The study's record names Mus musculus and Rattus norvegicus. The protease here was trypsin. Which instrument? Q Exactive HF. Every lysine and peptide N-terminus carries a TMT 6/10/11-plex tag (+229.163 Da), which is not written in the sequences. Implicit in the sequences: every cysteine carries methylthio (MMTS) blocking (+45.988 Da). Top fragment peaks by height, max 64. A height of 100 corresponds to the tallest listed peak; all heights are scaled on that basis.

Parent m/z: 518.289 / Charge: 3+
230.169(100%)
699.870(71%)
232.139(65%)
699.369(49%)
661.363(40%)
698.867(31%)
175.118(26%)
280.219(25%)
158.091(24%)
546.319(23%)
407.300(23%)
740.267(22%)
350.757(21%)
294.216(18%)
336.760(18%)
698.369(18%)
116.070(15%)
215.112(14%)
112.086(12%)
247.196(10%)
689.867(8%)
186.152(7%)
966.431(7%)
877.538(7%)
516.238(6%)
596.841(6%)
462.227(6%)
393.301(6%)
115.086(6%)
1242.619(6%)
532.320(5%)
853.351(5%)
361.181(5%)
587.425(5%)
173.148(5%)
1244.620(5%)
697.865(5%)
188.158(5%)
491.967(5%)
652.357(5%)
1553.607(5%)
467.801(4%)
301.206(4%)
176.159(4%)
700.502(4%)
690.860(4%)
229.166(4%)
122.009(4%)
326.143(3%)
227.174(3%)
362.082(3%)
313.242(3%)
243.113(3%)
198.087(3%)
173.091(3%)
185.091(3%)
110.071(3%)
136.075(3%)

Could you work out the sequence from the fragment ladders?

Since the precursor at m/z 518.289 has charge 3+, its neutral mass is 1551.845 Da.

y series, C-terminal end first, starting from the mass of water plus a proton (19.018):
y1 175.118: +156.100 = R
y2 232.139: +57.021 = G
y3 361.181: +129.042 = E
y4 462.227: +101.046 = T
y6 740.267: +278.040 = possibly C(+45.99) + E (order not shown)
y7 853.351: +113.084 = L/I
y8 966.431: +113.080 = L/I
Last y ion to MH+: 586.42 = K(+229.16) with the terminal +229.16

We read the b series from the N-terminus, starting from a proton (1.007):
b1 587.425: +586.418 = K(+229.16) with the terminal +229.16
b2 700.502: +113.077 = L/I

So far the sequence reads KLL(278.040 Da)TEGR, with masses in place of the unread parts. L is written for L/I.

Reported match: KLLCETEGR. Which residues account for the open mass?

C(+45.99)E accounts for the 278.040 gap (calc. 278.039).
The peptide's calculated mass is 1551.852 Da.

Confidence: near certain
Ions assigned: [(175.118, "y1"), (232.139, "y2"), (361.181, "y3"), (462.227, "y4"), (740.267, "y6"), (853.351, "y7"), (966.431, "y8"), (587.425, "b1"), (294.216, "b1(2+)"), (700.502, "b2"), (350.757, "b2(2+)"), (407.300, "b3(2+)"), (546.319, "b5(2+)"), (596.841, "b6(2+)"), (661.363, "b7(2+)"), (689.867, "b8(2+)"), (158.091, "y1-17"), (215.112, "y2-17"), (652.357, "b7-18(2+)"), (227.174, "int LL"), (112.086, "imm. R-17"), (230.169, "tag ion")]